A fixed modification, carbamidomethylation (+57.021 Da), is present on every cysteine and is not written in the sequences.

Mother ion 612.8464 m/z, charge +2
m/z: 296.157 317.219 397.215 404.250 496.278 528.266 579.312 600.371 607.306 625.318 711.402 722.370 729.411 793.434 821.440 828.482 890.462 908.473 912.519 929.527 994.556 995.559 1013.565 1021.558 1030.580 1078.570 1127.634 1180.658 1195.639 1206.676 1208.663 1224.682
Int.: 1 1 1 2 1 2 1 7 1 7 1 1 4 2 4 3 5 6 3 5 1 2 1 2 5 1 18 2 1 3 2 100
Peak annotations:
| m/z | ion |
|---|---|
| 317.219 | y3 |
| 404.250 | y4 |
| 600.371 | y6 |
| 729.411 | y7 |
| 828.482 | y8 |
| 929.527 | y9 |
| 1030.580 | y10 |
| 1127.634 | y11 |
| 296.157 | b3 |
| 397.215 | b4 |
| 496.278 | b5 |
| 625.318 | b6 |
| 722.370 | b7 |
| 821.440 | b8 |
| 908.473 | b9 |
| 1021.558 | b10 |
| 1078.570 | b11 |
| 711.402 | y7-H2O |
| 912.519 | y9-NH3 |
| 1013.565 | y10-NH3 |
| 607.306 | b6-H2O |
| 890.462 | b9-H2O |
| 1224.682 | precursor |
| 528.266 | int(PTTVE) |
Suggested sequence: PPTTVEPVSLGK
Chance of being right: 99%
Modifications: none | Calculated monoisotopic mass: 1223.6762 Da | Precursor error: +1.7 ppm | Bond coverage: 11 of 11 | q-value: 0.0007 | Protein: G protein-regulated inducer of neurite outgrowth 1 (Gprin1, Q3UNH4) | Species: Mus musculus | Precursor neutral mass: 1223.678 Da | Specificity: one end was not made by the enzyme | Residues the ladder does not order: none

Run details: The origin of the sample is Mus musculus. Camk2a+ excitatory neurons in mice were labelled in vivo with a cell-type-specific BONCAT tool (mutant PheRS expressed under Camk2a-Cre), brain regions were dissected, and labelled nascent proteins were enriched and analysed by LC-MS. These runs compare cortex from a BONCAT transgenic mouse with a wild-type background control to identify labelled neuronal proteins. Enzyme: trypsin. The instrument used was timsTOF Pro.